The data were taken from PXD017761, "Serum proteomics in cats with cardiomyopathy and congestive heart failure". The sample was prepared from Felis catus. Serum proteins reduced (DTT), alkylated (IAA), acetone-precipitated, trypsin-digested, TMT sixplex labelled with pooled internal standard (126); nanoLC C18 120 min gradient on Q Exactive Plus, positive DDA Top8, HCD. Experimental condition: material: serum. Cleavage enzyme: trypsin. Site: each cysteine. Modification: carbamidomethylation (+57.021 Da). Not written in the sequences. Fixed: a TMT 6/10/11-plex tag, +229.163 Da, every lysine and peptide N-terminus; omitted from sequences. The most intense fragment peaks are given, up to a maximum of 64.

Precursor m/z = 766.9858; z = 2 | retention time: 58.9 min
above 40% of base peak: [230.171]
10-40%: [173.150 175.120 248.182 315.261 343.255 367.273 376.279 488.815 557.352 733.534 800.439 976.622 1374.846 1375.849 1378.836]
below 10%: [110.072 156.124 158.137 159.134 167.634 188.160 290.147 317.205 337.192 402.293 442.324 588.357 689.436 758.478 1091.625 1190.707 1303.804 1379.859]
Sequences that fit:
- LVDQDKK (almost certain, 98%)
Modified residues: only the fixed ones; Elemental formula: C60[13C]12H124N13[15N]3O19; Precursor error: +1.8 ppm; Share of listed intensity explained: 57%; Cleavages seen: 5 of 6; From protein: Acrosin (CFI, A0ABI7ZBP8); Protein positions: 148-154; Taxon: Felis catus; Precursor neutral mass: 1531.957 Da; Stretches of unproven order: Q4-D5
Peak annotations: whole tag = 230.171, a1 = 315.261, b1 = 343.255, y1 = 376.279, b2 = 442.324, y4^2 = 488.815, b3 = 557.352, y2 = 733.534, prec-17^2 = 758.478, b5 = 800.439, y4 = 976.622